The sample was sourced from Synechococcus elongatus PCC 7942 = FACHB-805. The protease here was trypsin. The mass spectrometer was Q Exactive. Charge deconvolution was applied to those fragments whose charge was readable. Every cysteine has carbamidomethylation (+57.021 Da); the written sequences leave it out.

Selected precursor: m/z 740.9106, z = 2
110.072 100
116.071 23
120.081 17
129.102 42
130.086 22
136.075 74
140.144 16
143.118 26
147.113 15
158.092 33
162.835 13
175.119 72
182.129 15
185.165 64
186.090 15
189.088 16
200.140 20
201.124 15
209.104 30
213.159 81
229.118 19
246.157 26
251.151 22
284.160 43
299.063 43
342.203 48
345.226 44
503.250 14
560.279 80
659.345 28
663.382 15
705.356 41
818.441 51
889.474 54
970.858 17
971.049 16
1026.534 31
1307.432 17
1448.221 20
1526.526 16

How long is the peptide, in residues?
Its length is 14 residues.

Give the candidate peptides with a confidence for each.
- IVEIHAIGSTDAVR, confident

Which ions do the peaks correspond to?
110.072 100 H immonium
116.071 23 ?
120.081 17 ?
129.102 42 ?
130.086 22 ?
136.075 74 ?
140.144 16 ?
143.118 26 ?
147.113 15 ?
158.092 33 y1-NH3
162.835 13 ?
175.119 72 y1
182.129 15 ?
185.165 64 a2
186.090 15 ?
189.088 16 int ST
200.140 20 ?
201.124 15 int VE-CO
209.104 30 int HA
213.159 81 b2
229.118 19 int VE
246.157 26 ?
251.151 22 int IH
284.160 43 ?
299.063 43 ?
342.203 48 b3
345.226 44 y3
503.250 14 ?
560.279 80 ?
659.345 28 ?
663.382 15 b6
705.356 41 y7
818.441 51 y8
889.474 54 y9
970.858 17 ?
971.049 16 ?
1026.534 31 y10
1307.432 17 ?
1448.221 20 ?
1526.526 16 ?